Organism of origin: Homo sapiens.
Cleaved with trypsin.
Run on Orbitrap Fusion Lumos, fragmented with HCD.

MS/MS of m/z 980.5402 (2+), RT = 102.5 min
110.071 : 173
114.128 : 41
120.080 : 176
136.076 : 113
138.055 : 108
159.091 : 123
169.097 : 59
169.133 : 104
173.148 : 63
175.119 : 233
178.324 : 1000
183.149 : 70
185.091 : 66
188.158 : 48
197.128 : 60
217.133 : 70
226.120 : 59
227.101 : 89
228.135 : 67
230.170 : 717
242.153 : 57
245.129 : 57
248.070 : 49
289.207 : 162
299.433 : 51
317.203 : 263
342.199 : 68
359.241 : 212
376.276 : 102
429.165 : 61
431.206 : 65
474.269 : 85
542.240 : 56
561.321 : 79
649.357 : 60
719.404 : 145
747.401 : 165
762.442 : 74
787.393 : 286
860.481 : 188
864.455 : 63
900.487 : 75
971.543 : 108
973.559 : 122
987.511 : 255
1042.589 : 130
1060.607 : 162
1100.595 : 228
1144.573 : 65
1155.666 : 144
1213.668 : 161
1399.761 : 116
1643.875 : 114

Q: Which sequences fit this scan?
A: (tmt)-SPFWILSIPSEDIAR, probability 99%

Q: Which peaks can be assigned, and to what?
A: 175.119 y1 | 359.241 y3 | 474.269 y4 | 787.393 y7 | 900.487 y8 | 987.511 y9 | 1100.595 y10 | 1213.668 y11 | 1399.761 y12 | 1643.875 y14 | 317.203 b1 | 561.321 b3 | 747.401 b4 | 860.481 b5 | 973.559 b6 | 1060.607 b7 | 1042.589 b7-H2O | 1155.666 b8-H2O | 289.207 a1 | 719.404 a4 | 971.543 prec-H2O²⁺ | 185.091 int PS | 217.133 int PF-CO | 245.129 int PF | 431.206 int PFW | 120.080 immonium F | 159.091 immonium W | 230.170 intact tag

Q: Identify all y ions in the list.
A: y1, y3, y4, y7, y8, y9, y10, y11, y12 and y14.

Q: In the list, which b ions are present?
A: b1, b3, b4, b5, b6 and b7.

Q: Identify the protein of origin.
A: tRNA (guanine(10)-N(2))-methyltransferase TRMT11 (TRMT11, Q7Z4G4), residues 47 to 61.

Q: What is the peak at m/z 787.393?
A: That's y7 at m/z 787.393, in other words the last 7 residues (PSEDIAR), charge 1+.